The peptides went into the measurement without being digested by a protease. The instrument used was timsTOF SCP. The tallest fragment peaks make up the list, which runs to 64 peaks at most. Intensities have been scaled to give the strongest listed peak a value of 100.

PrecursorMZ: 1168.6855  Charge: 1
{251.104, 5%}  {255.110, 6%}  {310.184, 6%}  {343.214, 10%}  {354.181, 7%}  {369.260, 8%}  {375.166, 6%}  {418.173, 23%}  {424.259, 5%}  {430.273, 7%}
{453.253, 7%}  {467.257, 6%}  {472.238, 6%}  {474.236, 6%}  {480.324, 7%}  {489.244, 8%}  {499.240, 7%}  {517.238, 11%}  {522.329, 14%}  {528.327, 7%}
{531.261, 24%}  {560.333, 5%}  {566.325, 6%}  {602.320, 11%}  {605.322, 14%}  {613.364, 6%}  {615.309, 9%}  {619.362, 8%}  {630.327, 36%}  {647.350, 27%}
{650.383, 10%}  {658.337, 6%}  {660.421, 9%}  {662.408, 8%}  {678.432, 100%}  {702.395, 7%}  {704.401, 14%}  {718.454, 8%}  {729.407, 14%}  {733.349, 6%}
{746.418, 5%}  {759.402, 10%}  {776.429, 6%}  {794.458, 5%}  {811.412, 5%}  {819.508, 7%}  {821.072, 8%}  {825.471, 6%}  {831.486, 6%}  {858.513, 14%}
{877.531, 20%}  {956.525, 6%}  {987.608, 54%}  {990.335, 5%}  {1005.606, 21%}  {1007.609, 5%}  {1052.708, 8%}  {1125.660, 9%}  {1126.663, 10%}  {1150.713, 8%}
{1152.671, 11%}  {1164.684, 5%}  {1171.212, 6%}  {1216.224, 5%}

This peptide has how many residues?
Residue count: 9.

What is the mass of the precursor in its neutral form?
M = (m/z − 1.00728) × 1 = 1167.678 Da.

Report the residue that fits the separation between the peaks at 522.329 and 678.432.
Observed 156.103, residue mass 156.101, matched to arginine (R).

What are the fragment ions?
y2: 310.184
internal RVL: 369.260
y4: 522.329
a5: 619.362
b5-NH3: 630.327
b5: 647.350
y5: 678.432
b6-NH3: 729.407
b6: 746.418
y6-NH3: 776.429
y7: 956.525
b8: 987.608

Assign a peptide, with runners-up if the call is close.
#1 VLYDRVLKY: 0.99